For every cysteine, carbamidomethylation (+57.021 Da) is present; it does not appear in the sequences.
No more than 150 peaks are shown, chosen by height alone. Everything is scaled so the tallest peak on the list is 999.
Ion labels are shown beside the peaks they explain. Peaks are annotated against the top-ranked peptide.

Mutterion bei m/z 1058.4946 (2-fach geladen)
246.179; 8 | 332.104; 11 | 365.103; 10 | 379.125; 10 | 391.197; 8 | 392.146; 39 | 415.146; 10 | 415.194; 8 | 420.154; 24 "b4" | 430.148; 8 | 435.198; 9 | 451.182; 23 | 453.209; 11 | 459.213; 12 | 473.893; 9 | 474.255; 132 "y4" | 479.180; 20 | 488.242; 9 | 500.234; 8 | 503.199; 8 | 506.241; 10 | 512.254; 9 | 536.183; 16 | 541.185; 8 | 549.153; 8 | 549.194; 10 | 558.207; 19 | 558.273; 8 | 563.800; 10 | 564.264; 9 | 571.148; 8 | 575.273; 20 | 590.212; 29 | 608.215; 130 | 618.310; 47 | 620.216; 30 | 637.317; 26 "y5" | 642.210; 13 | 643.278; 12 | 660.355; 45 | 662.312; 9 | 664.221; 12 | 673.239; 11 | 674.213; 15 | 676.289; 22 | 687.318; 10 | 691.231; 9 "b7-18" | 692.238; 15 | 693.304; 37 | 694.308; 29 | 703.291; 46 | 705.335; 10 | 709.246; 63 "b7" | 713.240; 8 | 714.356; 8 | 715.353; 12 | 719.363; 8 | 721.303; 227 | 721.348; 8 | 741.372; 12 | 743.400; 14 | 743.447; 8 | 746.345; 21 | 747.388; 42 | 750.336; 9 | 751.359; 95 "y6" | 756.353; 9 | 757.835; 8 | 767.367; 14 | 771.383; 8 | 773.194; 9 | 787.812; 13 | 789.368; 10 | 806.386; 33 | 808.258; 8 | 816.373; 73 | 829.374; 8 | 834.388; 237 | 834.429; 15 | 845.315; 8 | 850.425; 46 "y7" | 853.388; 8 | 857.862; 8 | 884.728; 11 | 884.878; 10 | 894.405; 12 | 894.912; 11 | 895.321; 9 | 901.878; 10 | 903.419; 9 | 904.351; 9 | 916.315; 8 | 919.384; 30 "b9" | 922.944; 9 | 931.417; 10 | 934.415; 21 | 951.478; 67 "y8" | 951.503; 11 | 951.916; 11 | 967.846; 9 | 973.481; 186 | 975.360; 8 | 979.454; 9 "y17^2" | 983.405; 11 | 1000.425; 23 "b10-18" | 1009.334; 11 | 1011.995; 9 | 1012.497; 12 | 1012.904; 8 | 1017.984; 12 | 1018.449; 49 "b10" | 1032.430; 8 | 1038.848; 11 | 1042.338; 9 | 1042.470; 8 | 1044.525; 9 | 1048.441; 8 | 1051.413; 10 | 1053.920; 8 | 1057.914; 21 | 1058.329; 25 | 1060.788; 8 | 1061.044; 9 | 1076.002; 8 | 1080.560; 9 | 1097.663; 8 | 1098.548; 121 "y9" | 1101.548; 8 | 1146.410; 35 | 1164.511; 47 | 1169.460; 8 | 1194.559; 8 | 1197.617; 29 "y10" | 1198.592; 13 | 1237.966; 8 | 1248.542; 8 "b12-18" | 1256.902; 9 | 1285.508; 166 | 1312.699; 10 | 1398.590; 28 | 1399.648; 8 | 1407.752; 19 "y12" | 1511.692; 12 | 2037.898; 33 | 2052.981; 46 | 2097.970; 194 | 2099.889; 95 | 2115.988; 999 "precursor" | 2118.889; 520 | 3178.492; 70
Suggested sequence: SANM(ox)DSSPLVFTVNYPTEK
Certainty: very high
Not ruled out: none
Modifications: oxidation on M4 | Chemical formula: C92H142N22O33S | Precursor mass error: -4.0 ppm | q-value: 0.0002 | Precursor neutral mass: 2114.975 Da

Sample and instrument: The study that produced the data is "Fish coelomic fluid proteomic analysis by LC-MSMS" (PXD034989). Digested with trypsin. The experiment used timsTOF Pro as its mass spectrometer.